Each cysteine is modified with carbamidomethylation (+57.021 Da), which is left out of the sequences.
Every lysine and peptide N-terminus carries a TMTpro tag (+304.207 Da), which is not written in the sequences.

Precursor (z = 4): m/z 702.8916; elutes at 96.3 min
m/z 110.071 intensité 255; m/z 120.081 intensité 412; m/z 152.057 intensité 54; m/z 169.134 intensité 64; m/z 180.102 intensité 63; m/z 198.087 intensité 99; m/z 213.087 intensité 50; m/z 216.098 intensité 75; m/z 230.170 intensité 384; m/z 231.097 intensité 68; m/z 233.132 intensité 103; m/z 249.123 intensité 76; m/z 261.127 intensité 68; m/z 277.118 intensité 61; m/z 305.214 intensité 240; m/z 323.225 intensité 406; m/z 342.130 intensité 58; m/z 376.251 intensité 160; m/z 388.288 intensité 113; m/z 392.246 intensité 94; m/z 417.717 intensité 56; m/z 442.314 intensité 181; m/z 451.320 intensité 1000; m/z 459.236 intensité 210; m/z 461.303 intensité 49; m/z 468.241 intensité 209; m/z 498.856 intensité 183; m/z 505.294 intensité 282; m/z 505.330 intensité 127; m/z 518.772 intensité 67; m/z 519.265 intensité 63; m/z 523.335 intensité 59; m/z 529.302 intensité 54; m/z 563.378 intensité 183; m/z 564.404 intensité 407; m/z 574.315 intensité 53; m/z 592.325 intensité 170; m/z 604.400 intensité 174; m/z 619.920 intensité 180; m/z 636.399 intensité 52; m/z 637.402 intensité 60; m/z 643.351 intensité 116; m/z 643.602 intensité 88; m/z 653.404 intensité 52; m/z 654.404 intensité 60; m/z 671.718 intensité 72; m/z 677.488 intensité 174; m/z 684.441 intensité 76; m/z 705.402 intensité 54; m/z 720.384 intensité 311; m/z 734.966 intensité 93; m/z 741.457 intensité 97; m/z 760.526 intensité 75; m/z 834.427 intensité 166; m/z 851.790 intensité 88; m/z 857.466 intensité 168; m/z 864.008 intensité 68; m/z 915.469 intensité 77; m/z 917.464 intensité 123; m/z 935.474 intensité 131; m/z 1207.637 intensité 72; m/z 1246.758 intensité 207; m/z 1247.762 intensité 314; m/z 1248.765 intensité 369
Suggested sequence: AESQNTFEETELELKK
Probability: 99%
Modifications: only the fixed ones
Elemental formula: C105[13C]21H205N23[15N]6O41
Matched intensity: 41%
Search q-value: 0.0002
From protein: WD repeat-containing protein 44 (WDR44, Q5JSH3)
Observed mass: 2807.537 Da
Residues whose order the peaks leave open: none
Assignments: 120.081 = immonium F | 305.214 = intact tag | 376.251 = b1 | 442.314 = y2(2+) | 451.320 = y1 | 498.856 = y3(2+) | 505.294 = b2 | 563.378 = y4(2+) | 574.315 = b3-H2O | 592.325 = b3 | 619.920 = y5(2+) | 684.441 = y6(2+) | 720.384 = b4 | 734.966 = y7(2+) | 834.427 = b5 | 864.008 = y9(2+) | 917.464 = b6-H2O | 935.474 = b6

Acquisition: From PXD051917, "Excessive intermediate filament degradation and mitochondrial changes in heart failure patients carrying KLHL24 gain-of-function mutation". Organism: Homo sapiens. The sample was digested using trypsin. Recorded with HCD fragmentation (instrument: Orbitrap Exploris 480).